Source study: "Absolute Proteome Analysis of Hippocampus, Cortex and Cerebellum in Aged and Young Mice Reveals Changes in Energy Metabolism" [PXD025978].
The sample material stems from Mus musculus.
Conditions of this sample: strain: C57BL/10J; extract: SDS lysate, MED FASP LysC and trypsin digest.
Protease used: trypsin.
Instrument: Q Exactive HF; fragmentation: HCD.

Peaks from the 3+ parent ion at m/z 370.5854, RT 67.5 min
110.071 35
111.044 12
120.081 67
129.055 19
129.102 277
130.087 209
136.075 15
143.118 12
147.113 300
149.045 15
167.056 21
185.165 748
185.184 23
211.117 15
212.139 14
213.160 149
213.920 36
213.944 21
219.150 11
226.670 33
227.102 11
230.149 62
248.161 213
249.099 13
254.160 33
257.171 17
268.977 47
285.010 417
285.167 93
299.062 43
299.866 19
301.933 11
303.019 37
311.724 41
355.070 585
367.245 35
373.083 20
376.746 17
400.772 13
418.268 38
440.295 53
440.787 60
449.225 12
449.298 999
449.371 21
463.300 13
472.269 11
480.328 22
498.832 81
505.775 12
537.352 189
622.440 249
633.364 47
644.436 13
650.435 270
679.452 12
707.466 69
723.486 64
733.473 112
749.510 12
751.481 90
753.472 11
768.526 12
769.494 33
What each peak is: 129.102 -> y1-H2O | 130.087 -> y1-NH3 | 147.113 -> y1 | 185.165 -> a2 | 213.160 -> b2 | 230.149 -> y2-H2O | 248.161 -> y2 | 254.160 -> internal PR | 257.171 -> y5-H2O(2+) | 299.866 -> y8(3+) | 367.245 -> internal PRL | 400.772 -> y7(2+) | 418.268 -> y4 | 440.295 -> y8-H2O(2+) | 440.787 -> y8-NH3(2+) | 449.298 -> y8(2+) | 480.328 -> internal PRLL | 498.832 -> y9(2+) | 537.352 -> internal PRLLG | 644.436 -> y6 | 650.435 -> internal PRLLGI | 749.510 -> b7
Putative IDs:
* LVPRLLGITK (99%)
PTMs: none
Precursor error: +1.0 ppm
Matched intensity: 61%
Bonds covered: 8 of 9
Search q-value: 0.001
Stretches of unproven order: none